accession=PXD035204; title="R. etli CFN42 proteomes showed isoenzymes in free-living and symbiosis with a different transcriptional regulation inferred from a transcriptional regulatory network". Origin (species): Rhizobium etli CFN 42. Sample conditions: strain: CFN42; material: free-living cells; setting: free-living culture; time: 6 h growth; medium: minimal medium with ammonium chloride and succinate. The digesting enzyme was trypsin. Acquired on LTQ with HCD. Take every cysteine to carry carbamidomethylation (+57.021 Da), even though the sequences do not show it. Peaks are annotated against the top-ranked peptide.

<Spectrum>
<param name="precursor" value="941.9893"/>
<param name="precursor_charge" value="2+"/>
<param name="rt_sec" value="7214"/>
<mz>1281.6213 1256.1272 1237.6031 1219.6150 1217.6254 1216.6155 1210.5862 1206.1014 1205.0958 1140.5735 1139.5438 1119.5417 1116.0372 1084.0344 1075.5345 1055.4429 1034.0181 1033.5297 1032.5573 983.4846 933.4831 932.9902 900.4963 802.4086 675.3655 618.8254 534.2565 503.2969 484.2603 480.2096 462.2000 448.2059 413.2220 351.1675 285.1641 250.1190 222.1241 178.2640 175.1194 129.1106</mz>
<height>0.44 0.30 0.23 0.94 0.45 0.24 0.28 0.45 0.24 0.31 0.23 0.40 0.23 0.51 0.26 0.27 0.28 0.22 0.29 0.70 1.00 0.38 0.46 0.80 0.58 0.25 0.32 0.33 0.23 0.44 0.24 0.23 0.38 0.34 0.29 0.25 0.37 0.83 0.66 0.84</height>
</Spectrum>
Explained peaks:
175.1194: y_1
534.2565: b_5
618.8254: y_10++
675.3655: y_11++
900.4963: b_8
932.9902: p-H2O++
933.4831: p-NH3++
983.4846: y_8
1219.6150: y_10-NH3
Candidates:
1. YAIGEIPRPPHWSGFR [high]
Modified residues: none
Elemental formula: C89H127N25O21
Matched intensity: 32%
Backbone bonds with an ion: 4 of 15
Organism: Rhizobium etli
Neutral mass: 1881.964 Da
Order not fixed by the main ion series: Y1-E5, P7-R8, P9-F15